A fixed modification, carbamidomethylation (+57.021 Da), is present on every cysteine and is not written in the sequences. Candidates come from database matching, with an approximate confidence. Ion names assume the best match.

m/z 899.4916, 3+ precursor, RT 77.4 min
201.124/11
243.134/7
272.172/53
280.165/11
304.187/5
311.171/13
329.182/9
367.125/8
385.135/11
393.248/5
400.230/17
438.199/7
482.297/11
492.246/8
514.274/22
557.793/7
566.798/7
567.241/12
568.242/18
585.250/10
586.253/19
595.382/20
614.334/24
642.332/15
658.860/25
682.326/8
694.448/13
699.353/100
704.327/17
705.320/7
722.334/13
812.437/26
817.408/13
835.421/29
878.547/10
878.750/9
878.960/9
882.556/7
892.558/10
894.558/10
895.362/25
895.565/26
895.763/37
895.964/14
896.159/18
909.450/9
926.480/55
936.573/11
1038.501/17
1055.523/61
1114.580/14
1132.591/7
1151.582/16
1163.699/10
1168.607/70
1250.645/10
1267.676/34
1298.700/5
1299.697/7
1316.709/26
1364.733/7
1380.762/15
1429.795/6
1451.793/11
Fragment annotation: {"201.124": "b2", "243.134": "internal EL", "272.172": "y2", "311.171": "b3-H2O", "329.182": "b3", "400.230": "y3", "482.297": "internal PLSLA", "492.246": "b4", "514.274": "y4", "595.382": "internal PLSLAL", "642.332": "y5", "682.326": "y6-NH3", "699.353": "y6", "704.327": "b6-H2O", "722.334": "b6", "812.437": "y7", "817.408": "b7-H2O", "835.421": "b7", "909.450": "y8-NH3", "926.480": "y8", "1038.501": "y9-NH3", "1055.523": "y9", "1114.580": "b10-H2O", "1132.591": "b10", "1151.582": "y10-NH3", "1168.607": "y10", "1250.645": "y11-NH3", "1267.676": "y11", "1298.700": "b12-H2O", "1299.697": "b12-H2O 13C", "1316.709": "b12", "1380.762": "y12", "1429.795": "b13", "1451.793": "y13"}
Candidate: LSQYTELPLSLALVLENLGQNQPR
Confidence: very strong
Elemental formula: C120H198N32O38; Monoisotopic mass: 2695.4545 Da; Precursor error: -0.6 ppm; Bond coverage: 18 of 23; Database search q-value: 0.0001; Source protein: histidine kinase (sll1555, P74288); Residues: 218-241

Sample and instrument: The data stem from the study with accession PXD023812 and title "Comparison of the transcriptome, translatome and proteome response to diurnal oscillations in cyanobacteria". Taxonomy: Synechocystis sp. PCC 6803 substr. GT-I. Digestion protease: trypsin. MS instrument: Q Exactive HF | fragmentation: HCD.